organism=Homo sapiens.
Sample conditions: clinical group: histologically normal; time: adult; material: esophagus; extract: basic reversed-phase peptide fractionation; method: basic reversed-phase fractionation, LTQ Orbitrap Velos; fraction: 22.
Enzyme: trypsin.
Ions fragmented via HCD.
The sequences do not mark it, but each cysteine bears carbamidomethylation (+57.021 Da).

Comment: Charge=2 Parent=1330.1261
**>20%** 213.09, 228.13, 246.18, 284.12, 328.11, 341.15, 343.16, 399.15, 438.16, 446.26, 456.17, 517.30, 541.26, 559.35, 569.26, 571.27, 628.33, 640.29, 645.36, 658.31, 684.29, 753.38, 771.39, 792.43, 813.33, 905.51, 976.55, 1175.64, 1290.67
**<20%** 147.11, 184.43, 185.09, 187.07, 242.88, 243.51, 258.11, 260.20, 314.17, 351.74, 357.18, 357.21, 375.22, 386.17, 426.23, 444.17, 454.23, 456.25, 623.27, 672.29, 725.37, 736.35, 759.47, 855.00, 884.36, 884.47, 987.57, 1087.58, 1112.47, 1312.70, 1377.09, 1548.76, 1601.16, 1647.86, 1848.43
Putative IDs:
- DPDAGIDEAQVEQ[Deamidated]DAQALFQAGELK (medium)
- DPDAGIDEAQ[Deamidated]VEQDAQALFQAGELK (very low)
Same sequence; the site is what is uncertain.
Organism: Homo sapiens
Peak identities (best match):
y(1) 147.11
a(2) 185.09
internal-DA 187.07
b(2) 213.09
internal-QV 228.13
internal-AGE 258.11
y(2) 260.20
internal-PDA 284.12
b(3) 328.11
internal-PDAG 341.15
internal-QVE 357.18
internal-DAQA 386.17
b(4) 399.15
b(5)-H2O 438.16
y(4) 446.26
internal-PDAGI 454.23
b(5) 456.17
y(5) 517.30
a(6) 541.26
b(6) 569.26
y(6)-NH3 628.33
y(6) 645.36
b(7) 684.29
y(7) 792.43
b(8) 813.33
b(9) 884.36
y(8) 905.51
y(9) 976.55
y(10)-NH3 1087.58
y(11) 1175.64
y(12) 1290.67
y(14) 1548.76